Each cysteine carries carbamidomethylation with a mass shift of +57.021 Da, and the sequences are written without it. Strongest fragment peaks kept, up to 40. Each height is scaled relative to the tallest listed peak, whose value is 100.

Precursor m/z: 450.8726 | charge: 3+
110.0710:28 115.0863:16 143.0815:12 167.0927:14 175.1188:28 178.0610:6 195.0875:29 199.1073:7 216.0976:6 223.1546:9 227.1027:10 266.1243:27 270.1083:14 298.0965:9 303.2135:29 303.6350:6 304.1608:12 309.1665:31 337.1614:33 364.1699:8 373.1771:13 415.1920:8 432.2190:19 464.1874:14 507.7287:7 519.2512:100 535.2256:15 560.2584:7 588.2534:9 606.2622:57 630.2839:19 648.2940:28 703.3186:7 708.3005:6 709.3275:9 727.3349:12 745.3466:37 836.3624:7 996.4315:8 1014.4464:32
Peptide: AAGHPGDPESQQ(deam)R (prob. 95%)
Modifications: deamidation on Q12
Chemical formula: C54H83N19O22
Monoisotopic mass: 1349.5960 Da
Mass error: -0.0 ppm
Matched intensity: 85%
From protein: Talin-1 (TLN1, Q9Y490)
Organism: Homo sapiens
Fragment matches: y1 (175.1188) | y2 (304.1608) | y3 (432.2190) | y4 (519.2512) | y5 (648.2940) | y6 (745.3466) | y6²⁺ (373.1771) | y9 (1014.4464) | y9²⁺ (507.7287) | b2 (143.0815) | b4 (337.1614) | b7 (606.2622) | b7²⁺ (303.6350) | b8 (703.3186) | y3-NH3 (415.1920) | y5-H2O (630.2839) | y6-H2O (727.3349) | y6-H2O²⁺ (364.1699) | y9-H2O (996.4315) | b7-H2O (588.2534) | a2 (115.0863) | a4 (309.1665) | internal GH-CO (167.0927) | internal GH (195.0875) | internal PE-CO (199.1073) | internal SQ (216.0976) | internal PE (227.1027) | internal AGH (266.1243) | internal PGD (270.1083) | immonium H (110.0710)

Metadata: Organism: Homo sapiens. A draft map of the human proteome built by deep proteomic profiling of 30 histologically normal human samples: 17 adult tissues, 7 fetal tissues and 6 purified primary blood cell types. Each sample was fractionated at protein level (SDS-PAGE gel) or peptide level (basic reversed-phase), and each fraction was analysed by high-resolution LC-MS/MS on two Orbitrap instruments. Recorded for this sample: clinical group: histologically normal; time: adult; material: platelets; extract: SDS-PAGE gel protein fractionation; method: gel fractionation, LTQ Orbitrap Elite; fraction: 03. The peptides come from proteins digested with trypsin. Fragmented using HCD.